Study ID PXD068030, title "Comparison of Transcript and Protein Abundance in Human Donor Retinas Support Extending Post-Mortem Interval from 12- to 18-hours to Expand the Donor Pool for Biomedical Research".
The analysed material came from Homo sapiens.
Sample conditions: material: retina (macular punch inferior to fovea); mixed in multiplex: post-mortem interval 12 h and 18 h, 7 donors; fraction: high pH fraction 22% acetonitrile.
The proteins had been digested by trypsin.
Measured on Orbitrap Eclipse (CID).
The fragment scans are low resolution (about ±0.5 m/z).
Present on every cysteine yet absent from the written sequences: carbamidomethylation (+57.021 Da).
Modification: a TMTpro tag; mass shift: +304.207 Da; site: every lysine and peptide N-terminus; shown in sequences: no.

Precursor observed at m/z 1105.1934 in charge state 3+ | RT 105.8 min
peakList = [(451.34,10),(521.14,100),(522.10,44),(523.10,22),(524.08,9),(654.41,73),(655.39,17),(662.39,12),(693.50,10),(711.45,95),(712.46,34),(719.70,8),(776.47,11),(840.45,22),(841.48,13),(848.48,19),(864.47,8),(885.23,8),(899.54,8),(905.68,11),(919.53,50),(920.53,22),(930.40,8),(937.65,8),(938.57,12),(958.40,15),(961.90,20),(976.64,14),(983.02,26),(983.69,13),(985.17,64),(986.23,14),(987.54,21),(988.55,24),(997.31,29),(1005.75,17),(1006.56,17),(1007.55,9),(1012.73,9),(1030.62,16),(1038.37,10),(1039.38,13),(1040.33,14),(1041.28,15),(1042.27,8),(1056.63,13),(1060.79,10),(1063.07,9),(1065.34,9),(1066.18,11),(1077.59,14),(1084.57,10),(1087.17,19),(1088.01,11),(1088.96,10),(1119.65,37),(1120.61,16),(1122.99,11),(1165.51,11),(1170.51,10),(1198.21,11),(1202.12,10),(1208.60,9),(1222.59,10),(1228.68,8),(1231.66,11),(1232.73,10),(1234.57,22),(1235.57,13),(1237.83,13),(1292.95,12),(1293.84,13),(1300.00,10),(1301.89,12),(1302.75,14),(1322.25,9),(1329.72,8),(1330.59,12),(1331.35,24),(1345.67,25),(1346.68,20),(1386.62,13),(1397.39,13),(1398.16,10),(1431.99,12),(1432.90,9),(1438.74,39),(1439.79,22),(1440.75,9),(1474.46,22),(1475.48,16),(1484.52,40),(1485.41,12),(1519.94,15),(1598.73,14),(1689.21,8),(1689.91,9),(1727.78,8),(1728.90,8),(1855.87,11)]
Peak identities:
654.41 y6+
711.45 y7+ +G
840.45 y8+ +E
987.54 y9+ +F
1231.66 y11+ +ED
1345.67 y12+ +N
938.57 y16++
1198.21 y21++
662.39 b3+ +ELD
848.48 b4+ +W
919.53 b5+ +A
1119.65 b7+ +SI
1234.57 b8+ +N(deam)
1438.74 b10+ +GF
1598.73 b11+ +C
1727.78 b12+ +E
1855.87 b13+ +Q
985.17 b14++ +L
1237.83 b18++
1330.59 b20++ +EG
1484.52 b23++ +PPL
1519.94 b24++ +A
1084.57 y10-H2O+
930.40 y16-NH3++
988.55 b6-H2O+
1228.68 b18-H2O++
655.39 y6+ M+1
712.46 y7+ M+1
841.48 y8+ M+1
920.53 b5+ M+1
1120.61 b7+ M+1
1232.73 y11+ M+1
1235.57 b8+ M+1
1346.68 y12+ M+1
1439.79 b10+ M+1
1728.90 b12+ M+1
Candidate sequences:
1) ELDWASIN(deam)GFCEQLNEDFEGPPLATR	95%
Modified residues: deamidation on N8; Elemental formula: C140[13C]7H218N34[15N]2O49S; Calculated monoisotopic mass: 3312.5570 Da; Precursor error: +0.4 ppm; Explained intensity: 48%; Cleavages seen: 17 of 25; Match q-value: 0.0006; From protein: ADP-ribosylation factor-binding protein GGA1 (GGA1, Q9UJY5); Position in protein: 24-49; Neutral mass: 3312.558 Da; Stretches of unproven order: E1-D3, S6-I7, G9-F10, E16-D17, P21-L23, T25-R26